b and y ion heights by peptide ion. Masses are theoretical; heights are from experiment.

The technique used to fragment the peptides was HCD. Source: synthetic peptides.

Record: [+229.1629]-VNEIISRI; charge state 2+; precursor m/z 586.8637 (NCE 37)
132.102; 6 [y1],
288.203; 6 [y2],
301.205; 2 [y5^2],
329.239; 34 [b1],
375.235; 11 [y3],
443.282; 19 [b2],
488.319; 20 [y4],
521.316; 70 [b7^2],
572.324; 100 [b3],
601.403; 26 [y5],
685.408; 86 [b4],
730.446; 7 [y6],
798.492; 42 [b5],
844.489; 37 [y7],
885.524; 16 [b6]

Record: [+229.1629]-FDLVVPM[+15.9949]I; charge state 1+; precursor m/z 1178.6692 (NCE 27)
376.190; 6 [y3],
377.239; 1 [b1],
475.258; 2 [y4],
492.266; 7 [b2],
605.350; 9 [b3],
704.418; 36 [b4],
803.486; 100 [b5],
900.539; 1 [b6],
1047.575; 2 [b7]

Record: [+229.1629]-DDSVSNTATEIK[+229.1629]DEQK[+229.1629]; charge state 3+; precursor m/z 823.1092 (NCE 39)
345.197; 41 [b1],
376.276; 46 [y1],
460.224; 100 [b2],
504.334; 32 [y2],
547.256; 49 [b3],
553.335; 22 [y5^2],
609.877; 35 [y6^2],
633.377; 59 [y3],
646.325; 43 [b4],
674.398; 11 [y7^2],
724.922; 14 [y8^2],
733.357; 22 [b5],
748.404; 35 [y4],
760.440; 11 [y9^2],
810.964; 5 [y10^2],
847.399; 24 [b6],
860.462; 14 [b12^2],
867.986; 5 [y11^2],
911.502; 11 [y12^2],
917.975; 27 [b13^2],
948.447; 11 [b7],
961.036; 8 [y13^2],
982.497; 8 [b14^2],
1004.552; 8 [y14^2],
1019.484; 8 [b8],
1046.526; 8 [b15^2],
1062.065; 5 [y15^2],
1105.662; 14 [y5],
1120.532; 8 [b9],
1218.746; 5 [y6],
1249.575; 11 [b10],
1448.836; 3 [y8]

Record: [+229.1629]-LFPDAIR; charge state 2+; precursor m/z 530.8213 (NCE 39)
175.119; 66 [y1],
288.203; 3 [y2],
343.254; 42 [b1],
359.240; 100 [y3],
474.267; 3 [y4],
490.323; 41 [b2],
571.320; 16 [y5],
702.402; 63 [b4],
718.388; 17 [y6],
773.440; 32 [b5],
886.524; 7 [b6]

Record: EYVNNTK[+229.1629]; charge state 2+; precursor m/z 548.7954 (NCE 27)
293.113; 73 [b2],
353.208; 15 [y4^2],
376.276; 55 [y1],
392.182; 17 [b3],
402.742; 23 [y5^2],
477.323; 58 [y2],
484.274; 5 [y6^2],
506.225; 5 [b4],
591.366; 54 [y3],
620.267; 5 [b5],
705.409; 100 [y4],
804.478; 24 [y5]

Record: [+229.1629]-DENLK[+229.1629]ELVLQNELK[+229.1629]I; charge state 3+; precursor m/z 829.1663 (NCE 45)
345.197; 48 [b1],
474.240; 23 [b2],
489.360; 30 [y2],
529.816; 23 [b5^2],
588.283; 37 [b3],
594.337; 100 [b6^2],
602.444; 21 [y3],
650.879; 56 [b7^2],
700.414; 28 [b8^2],
701.367; 20 [b4],
714.437; 10 [y10^2],
731.486; 6 [y4],
756.956; 17 [b9^2],
820.985; 7 [b10^2],
845.529; 10 [y5],
973.588; 6 [y6],
1086.672; 6 [y7],
1187.667; 11 [b6]

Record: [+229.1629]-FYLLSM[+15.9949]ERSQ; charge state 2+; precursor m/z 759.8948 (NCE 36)
147.076; 14 [y1],
234.108; 32 [y2],
377.239; 100 [b1],
390.210; 40 [y3],
519.252; 19 [y4],
540.302; 81 [b2],
643.344; 8 [b8^2],
653.386; 97 [b3],
766.470; 68 [b4],
853.502; 38 [b5],
866.404; 6 [y7],
979.488; 5 [y8],
1000.538; 3 [b6],
1142.551; 8 [y9]